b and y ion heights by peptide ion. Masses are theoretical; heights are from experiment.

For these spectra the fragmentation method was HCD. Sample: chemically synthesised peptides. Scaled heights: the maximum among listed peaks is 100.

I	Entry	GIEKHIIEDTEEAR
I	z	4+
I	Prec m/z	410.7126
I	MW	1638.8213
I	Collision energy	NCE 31
|| mass || Intensity || ion ||
|| 171.113 || 15 || b2 ||
|| 175.119 || 43 || y1 ||
|| 246.156 || 69 || y2 ||
|| 300.155 || 1 || b3 ||
|| 339.700 || 7 || b6++ ||
|| 375.199 || 100 || y3 ||
|| 396.242 || 6 || b7++ ||
|| 460.764 || 13 || b8++ ||
|| 504.241 || 21 || y4 ||
|| 518.277 || 22 || b9++ ||
|| 565.309 || 12 || b5 ||
|| 568.801 || 4 || b10++ ||
|| 678.393 || 25 || b6 ||
|| 791.477 || 9 || b7 ||
|| 920.520 || 2 || b8 ||
|| 1035.547 || 2 || b9 ||

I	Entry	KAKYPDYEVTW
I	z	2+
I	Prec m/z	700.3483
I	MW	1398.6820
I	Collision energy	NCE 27
|| mass || Intensity || ion ||
|| 200.139 || 4 || b2 ||
|| 205.097 || 46 || y1 ||
|| 306.145 || 100 || y2 ||
|| 328.234 || 7 || b3 ||
|| 405.213 || 3 || y3 ||
|| 433.724 || 2 || b7++ ||
|| 491.298 || 19 || b4 ||
|| 498.245 || 17 || b8++ ||
|| 547.779 || 24 || b9++ ||
|| 588.350 || 1 || b5 ||
|| 598.303 || 28 || b10++ ||
|| 636.301 || 1 || y10++ ||
|| 703.377 || 9 || b6 ||
|| 866.441 || 7 || b7 ||
|| 909.399 || 7 || y7 ||
|| 995.483 || 25 || b8 ||
|| 1072.462 || 3 || y8 ||
|| 1094.552 || 61 || b9 ||
|| 1195.599 || 23 || b10 ||
|| 1200.557 || 2 || y9 ||
|| 1271.594 || 3 || y10 ||

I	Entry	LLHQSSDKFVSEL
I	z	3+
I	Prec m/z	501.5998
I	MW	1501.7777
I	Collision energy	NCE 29
|| mass || Intensity || ion ||
|| 132.102 || 100 || y1 ||
|| 227.175 || 5 || b2 ||
|| 261.145 || 3 || y2 ||
|| 348.177 || 3 || y3 ||
|| 364.234 || 23 || b3 ||
|| 391.196 || 3 || b7++ ||
|| 455.243 || 7 || b8++ ||
|| 492.293 || 11 || b4 ||
|| 528.777 || 21 || b9++ ||
|| 578.311 || 16 || b10++ ||
|| 579.325 || 7 || b5 ||
|| 621.828 || 14 || b11++ ||
|| 638.812 || 2 || y11++ ||
|| 666.357 || 3 || b6 ||
|| 686.349 || 12 || b12++ ||
|| 695.354 || 1 || y12++ ||
|| 781.384 || 13 || b7 ||
|| 837.435 || 1 || y7 ||
|| 909.479 || 6 || b8 ||
|| 1056.547 || 4 || b9 ||
|| 1155.616 || 2 || b10 ||

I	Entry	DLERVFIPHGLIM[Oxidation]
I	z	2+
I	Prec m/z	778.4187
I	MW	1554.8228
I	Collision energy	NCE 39
|| mass || Intensity || ion ||
|| 166.053 || 26 || y1 ||
|| 229.118 || 7 || b2 ||
|| 279.137 || 22 || y2 ||
|| 358.161 || 2 || b3 ||
|| 380.703 || 4 || b6++ ||
|| 437.245 || 7 || b7++ ||
|| 449.243 || 4 || y4 ||
|| 485.771 || 11 || b8++ ||
|| 514.262 || 8 || b4 ||
|| 554.301 || 39 || b9++ ||
|| 582.812 || 100 || b10++ ||
|| 586.302 || 5 || y5 ||
|| 613.330 || 4 || b5 ||
|| 639.354 || 23 || b11++ ||
|| 683.354 || 15 || y6 ||
|| 695.896 || 5 || b12++ ||
|| 760.399 || 30 || b6 ||
|| 873.483 || 87 || b7 ||
|| 970.536 || 3 || b8 ||
|| 1107.595 || 12 || b9 ||
|| 1164.616 || 4 || b10 ||
|| 1277.700 || 2 || b11 ||

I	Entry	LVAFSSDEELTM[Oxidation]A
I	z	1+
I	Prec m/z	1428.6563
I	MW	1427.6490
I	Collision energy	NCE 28
|| mass || Intensity || ion ||
|| 213.160 || 11 || b2 ||
|| 237.090 || 19 || y2 ||
|| 284.197 || 23 || b3 ||
|| 338.138 || 46 || y3 ||
|| 431.265 || 12 || b4 ||
|| 451.222 || 18 || y4 ||
|| 518.297 || 10 || b5 ||
|| 580.265 || 11 || y5 ||
|| 605.329 || 4 || b6 ||
|| 709.307 || 6 || y6 ||
|| 720.356 || 23 || b7 ||
|| 824.334 || 5 || y7 ||
|| 849.399 || 39 || b8 ||
|| 911.366 || 4 || y8 ||
|| 978.441 || 100 || b9 ||
|| 998.398 || 7 || y9 ||
|| 1091.526 || 42 || b10 ||
|| 1145.467 || 9 || y10 ||
|| 1192.573 || 21 || b11 ||
|| 1339.609 || 5 || b12 ||

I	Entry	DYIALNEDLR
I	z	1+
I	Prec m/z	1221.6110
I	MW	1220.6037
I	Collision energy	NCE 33
|| mass || Intensity || ion ||
|| 175.119 || 25 || y1 ||
|| 279.098 || 19 || b2 ||
|| 288.203 || 100 || y2 ||
|| 392.182 || 25 || b3 ||
|| 403.230 || 10 || y3 ||
|| 463.219 || 22 || b4 ||
|| 532.273 || 3 || y4 ||
|| 576.303 || 3 || b5 ||
|| 646.315 || 3 || y5 ||
|| 759.400 || 3 || y6 ||
|| 819.388 || 2 || b7 ||
|| 830.437 || 2 || y7 ||
|| 943.521 || 1 || y8 ||
|| 1106.584 || 29 || y9 ||

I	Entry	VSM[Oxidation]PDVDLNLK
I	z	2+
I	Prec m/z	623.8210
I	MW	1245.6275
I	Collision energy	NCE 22
|| mass || Intensity || ion ||
|| 147.113 || 1 || y1 ||
|| 187.108 || 3 || b2 ||
|| 260.197 || 1 || y2 ||
|| 334.143 || 16 || b3 ||
|| 374.240 || 2 || y3 ||
|| 457.253 || 4 || y8++ ||
|| 487.324 || 3 || y4 ||
|| 530.771 || 48 || y9++ ||
|| 546.223 || 1 || b5 ||
|| 574.287 || 16 || y10++ ||
|| 602.351 || 5 || y5 ||
|| 645.291 || 2 || b6 ||
|| 701.419 || 2 || y6 ||
|| 816.446 || 2 || y7 ||
|| 913.499 || 100 || y8 ||
|| 1060.534 || 3 || y9 ||
|| 1147.566 || 1 || y10 ||

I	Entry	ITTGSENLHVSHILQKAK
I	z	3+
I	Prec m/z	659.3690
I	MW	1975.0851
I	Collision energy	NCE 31
|| mass || Intensity || ion ||
|| 147.113 || 9 || y1 ||
|| 215.139 || 37 || b2 ||
|| 218.150 || 7 || y2 ||
|| 346.245 || 10 || y3 ||
|| 474.303 || 3 || y4 ||
|| 587.388 || 11 || y5 ||
|| 694.412 || 10 || y12++ ||
|| 700.472 || 5 || y6 ||
|| 758.933 || 9 || y13++ ||
|| 802.449 || 18 || y14++ ||
|| 830.960 || 40 || y15++ ||
|| 837.531 || 3 || y7 ||
|| 881.484 || 100 || y16++ ||
|| 924.562 || 21 || y8 ||
|| 932.008 || 48 || y17++ ||
|| 1023.631 || 12 || y9 ||
|| 1160.690 || 10 || y10 ||

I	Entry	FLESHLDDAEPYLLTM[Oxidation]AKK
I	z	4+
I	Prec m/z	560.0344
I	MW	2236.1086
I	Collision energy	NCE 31
|| mass || Intensity || ion ||
|| 147.113 || 13 || y1 ||
|| 261.160 || 26 || b2 ||
|| 275.208 || 11 || y2 ||
|| 297.668 || 5 || y5++ ||
|| 307.650 || 1 || b5++ ||
|| 346.245 || 10 || y3 ||
|| 354.210 || 12 || y6++ ||
|| 360.876 || 2 || y9+++ ||
|| 390.202 || 1 || b3 ||
|| 410.752 || 16 || y7++ ||
|| 479.219 || 7 || b8++ ||
|| 493.280 || 15 || y4 ||
|| 514.738 || 11 || b9++ ||
|| 540.810 || 82 || y9++ ||
|| 579.259 || 27 || b10++ ||
|| 587.634 || 8 || y15+++ ||
|| 594.328 || 76 || y5 ||
|| 614.293 || 6 || b5 ||
|| 616.645 || 5 || y16+++ ||
|| 627.786 || 33 || b11++ ||
|| 659.659 || 17 || y17+++ ||
|| 697.354 || 8 || y18+++ ||
|| 698.363 || 2 || y12++ ||
|| 707.412 || 100 || y6 ||
|| 727.377 || 2 || b6 ||
|| 755.877 || 7 || y13++ ||
|| 812.419 || 6 || y14++ ||
|| 820.496 || 66 || y7 ||
|| 842.404 || 5 || b7 ||
|| 880.948 || 2 || y15++ ||
|| 957.431 || 11 || b8 ||
|| 983.559 || 22 || y8 ||
|| 1028.468 || 31 || b9 ||
|| 1080.612 || 30 || y9 ||
|| 1157.511 || 55 || b10 ||
|| 1417.627 || 2 || b12 ||

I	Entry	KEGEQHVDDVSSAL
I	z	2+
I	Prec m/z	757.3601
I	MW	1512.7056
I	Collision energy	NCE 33
|| mass || Intensity || ion ||
|| 132.102 || 15 || y1 ||
|| 203.139 || 24 || y2 ||
|| 258.145 || 3 || b2 ||
|| 290.171 || 5 || y3 ||
|| 377.203 || 3 || y4 ||
|| 404.701 || 6 || b7++ ||
|| 444.209 || 3 || b4 ||
|| 462.215 || 13 || b8++ ||
|| 519.728 || 100 || b9++ ||
|| 569.262 || 36 || b10++ ||
|| 572.267 || 6 || b5 ||
|| 612.778 || 19 || b11++ ||
|| 656.294 || 12 || b12++ ||
|| 691.813 || 8 || b13++ ||
|| 709.326 || 15 || b6 ||
|| 808.395 || 14 || b7 ||
|| 923.422 || 6 || b8 ||
|| 942.453 || 2 || y9 ||
|| 1038.449 || 13 || b9 ||
|| 1137.517 || 9 || b10 ||
|| 1224.549 || 4 || b11 ||
|| 1311.581 || 1 || b12 ||

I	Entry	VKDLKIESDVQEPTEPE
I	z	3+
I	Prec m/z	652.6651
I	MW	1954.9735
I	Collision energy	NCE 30
|| mass || Intensity || ion ||
|| 148.060 || 6 || y1 ||
|| 228.171 || 2 || b2 ||
|| 245.113 || 100 || y2 ||
|| 343.198 || 1 || b3 ||
|| 456.282 || 1 || b4 ||
|| 564.319 || 1 || b10++ ||
|| 572.256 || 2 || y5 ||
|| 584.377 || 2 || b5 ||
|| 628.348 || 3 || b11++ ||
|| 692.870 || 6 || b12++ ||
|| 697.461 || 2 || b6 ||
|| 791.920 || 1 || b14++ ||
|| 826.503 || 1 || b7 ||
|| 856.441 || 3 || b15++ ||
|| 1028.562 || 1 || b9 ||
|| 1127.631 || 2 || b10 ||
|| 1255.689 || 2 || b11 ||
|| 1384.732 || 6 || b12 ||

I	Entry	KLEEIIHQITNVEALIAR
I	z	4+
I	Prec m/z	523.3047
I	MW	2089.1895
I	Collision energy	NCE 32
|| mass || Intensity || ion ||
|| 175.119 || 14 || y1 ||
|| 180.124 || 2 || y3++ ||
|| 236.666 || 5 || y4++ ||
|| 242.186 || 3 || b2 ||
|| 246.156 || 26 || y2 ||
|| 272.184 || 2 || y5++ ||
|| 359.240 || 55 || y3 ||
|| 371.229 || 1 || b3 ||
|| 402.568 || 2 || b10+++ ||
|| 432.253 || 2 || b7++ ||
|| 472.324 || 44 || y4 ||
|| 473.605 || 1 || b12+++ ||
|| 496.282 || 28 || b8++ ||
|| 500.271 || 3 || b4 ||
|| 543.361 || 100 || y5 ||
|| 552.824 || 24 || b9++ ||
|| 603.348 || 17 || b10++ ||
|| 613.356 || 4 || b5 ||
|| 614.356 || 1 || y11++ ||
|| 639.367 || 1 || b17+++ ||
|| 660.370 || 84 || b11++ ||
|| 672.404 || 41 || y6 ||
|| 709.904 || 35 || b12++ ||
|| 726.440 || 5 || b6 ||
|| 771.472 || 1 || y7 ||
|| 774.425 || 15 || b13++ ||
|| 809.944 || 7 || b14++ ||
|| 863.499 || 10 || b7 ||
|| 991.557 || 3 || b8 ||
|| 1104.641 || 4 || b9 ||
|| 1319.732 || 2 || b11 ||

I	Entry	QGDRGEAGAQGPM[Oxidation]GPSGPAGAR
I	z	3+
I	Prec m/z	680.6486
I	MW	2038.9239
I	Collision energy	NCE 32
|| mass || Intensity || ion ||
|| 175.119 || 8 || y1 ||
|| 186.087 || 2 || b2 ||
|| 236.137 || 2 || y5++ ||
|| 246.156 || 2 || y2 ||
|| 303.178 || 8 || y3 ||
|| 356.690 || 16 || y8++ ||
|| 374.215 || 2 || y4 ||
|| 385.201 || 4 || y9++ ||
|| 386.173 || 4 || b8++ ||
|| 421.691 || 4 || b9++ ||
|| 457.215 || 1 || b4 ||
|| 458.719 || 7 || y10++ ||
|| 471.267 || 18 || y5 ||
|| 485.720 || 6 || b10++ ||
|| 507.245 || 62 || y11++ ||
|| 514.237 || 15 || b5 ||
|| 528.289 || 26 || y6 ||
|| 535.756 || 34 || y12++ ||
|| 562.758 || 6 || b12++ ||
|| 599.785 || 4 || y13++ ||
|| 615.321 || 15 || y7 ||
|| 636.275 || 5 || b13++ ||
|| 643.279 || 9 || b6 ||
|| 664.786 || 2 || b14++ ||
|| 712.374 || 78 || y8 ||
|| 769.395 || 100 || y9 ||
|| 785.339 || 1 || b17++ ||
|| 842.375 || 40 || b9 ||
|| 916.431 || 15 || y10 ||
|| 956.440 || 2 || y21++ ||
|| 970.434 || 56 || b10 ||
|| 1013.483 || 18 || y11 ||
|| 1027.455 || 48 || b11 ||
|| 1070.505 || 19 || y12 ||
|| 1198.563 || 2 || y13 ||
|| 1271.543 || 3 || b13 ||
|| 1328.565 || 3 || b14 ||

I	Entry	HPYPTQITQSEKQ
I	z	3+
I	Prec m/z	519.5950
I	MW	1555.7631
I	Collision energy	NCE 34
|| mass || Intensity || ion ||
|| 147.076 || 44 || y1 ||
|| 235.119 || 67 || b2 ||
|| 246.127 || 1 || y4++ ||
|| 248.121 || 5 || b4++ ||
|| 275.171 || 55 || y2 ||
|| 298.645 || 10 || b5++ ||
|| 310.156 || 3 || y5++ ||
|| 360.680 || 8 || y6++ ||
|| 362.674 || 6 || b6++ ||
|| 398.182 || 67 || b3 ||
|| 404.214 || 14 || y3 ||
|| 419.216 || 3 || b7++ ||
|| 469.740 || 13 || b8++ ||
|| 491.246 || 63 || y4 ||
|| 495.235 || 6 || b4 ||
|| 577.285 || 2 || b10++ ||
|| 596.283 || 27 || b5 ||
|| 619.305 || 30 || y5 ||
|| 705.854 || 1 || b12++ ||
|| 720.352 || 78 || y6 ||
|| 724.341 || 100 || b6 ||
|| 833.436 || 23 || y7 ||
|| 837.425 || 19 || b7 ||
|| 938.473 || 3 || b8 ||
|| 961.495 || 2 || y8 ||
|| 1282.606 || 1 || b11 ||